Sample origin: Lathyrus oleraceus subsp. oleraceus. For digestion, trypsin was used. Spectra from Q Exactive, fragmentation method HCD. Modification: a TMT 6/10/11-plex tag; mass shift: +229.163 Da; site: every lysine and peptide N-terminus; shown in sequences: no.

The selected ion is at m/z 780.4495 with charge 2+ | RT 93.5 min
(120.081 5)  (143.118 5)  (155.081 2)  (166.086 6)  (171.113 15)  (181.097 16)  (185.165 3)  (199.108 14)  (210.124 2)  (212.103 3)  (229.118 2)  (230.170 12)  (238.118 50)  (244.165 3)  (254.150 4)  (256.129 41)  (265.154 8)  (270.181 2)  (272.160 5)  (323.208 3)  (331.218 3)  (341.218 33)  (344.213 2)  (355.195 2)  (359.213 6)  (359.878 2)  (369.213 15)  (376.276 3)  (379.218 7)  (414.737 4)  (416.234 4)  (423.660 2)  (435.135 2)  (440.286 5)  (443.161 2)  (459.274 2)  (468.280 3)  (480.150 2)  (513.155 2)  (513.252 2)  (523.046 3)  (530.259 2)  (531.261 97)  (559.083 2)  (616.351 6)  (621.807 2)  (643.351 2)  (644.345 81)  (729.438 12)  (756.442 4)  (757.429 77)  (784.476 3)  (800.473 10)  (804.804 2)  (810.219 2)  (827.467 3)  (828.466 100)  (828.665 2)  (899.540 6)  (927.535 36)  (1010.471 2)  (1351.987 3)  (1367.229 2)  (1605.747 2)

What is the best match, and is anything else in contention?
EGDIIAVPTGIVF (0.99)

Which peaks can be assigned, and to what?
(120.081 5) [imm F]  (143.118 5) [internal AV-28]  (155.081 2) [?]  (166.086 6) [y1]  (171.113 15) [internal AV]  (181.097 16) [internal PT-18]  (185.165 3) [?]  (199.108 14) [internal PT]  (210.124 2) [?]  (212.103 3) [?]  (229.118 2) [internal DI]  (230.170 12) [cleaved tag]  (238.118 50) [internal PTG-18]  (244.165 3) [?]  (254.150 4) [internal TGI-18]  (256.129 41) [internal PTG]  (265.154 8) [y2]  (270.181 2) [internal GIV]  (272.160 5) [internal TGI]  (323.208 3) [?]  (331.218 3) [a1]  (341.218 33) [?]  (344.213 2) [?]  (355.195 2) [internal VPTG]  (359.213 6) [b1]  (359.878 2) [?]  (369.213 15) [internal AVPT]  (376.276 3) [?]  (379.218 7) [?]  (414.737 4) [?]  (416.234 4) [b2]  (423.660 2) [?]  (435.135 2) [?]  (440.286 5) [?]  (443.161 2) [?]  (459.274 2) [?]  (468.280 3) [internal PTGIV]  (480.150 2) [?]  (513.155 2) [?]  (513.252 2) [b3-18]  (523.046 3) [?]  (530.259 2) [?]  (531.261 97) [b3]  (559.083 2) [?]  (616.351 6) [a4]  (621.807 2) [?]  (643.351 2) [?]  (644.345 81) [b4]  (729.438 12) [a5]  (756.442 4) [?]  (757.429 77) [b5]  (784.476 3) [?]  (800.473 10) [a6]  (804.804 2) [?]  (810.219 2) [?]  (827.467 3) [?]  (828.466 100) [b6]  (828.665 2) [?]  (899.540 6) [a7]  (927.535 36) [b7]  (1010.471 2) [?]  (1351.987 3) [?]  (1367.229 2) [?]  (1605.747 2) [?]

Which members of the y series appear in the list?
y1 and y2.

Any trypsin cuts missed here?
Zero missed sites.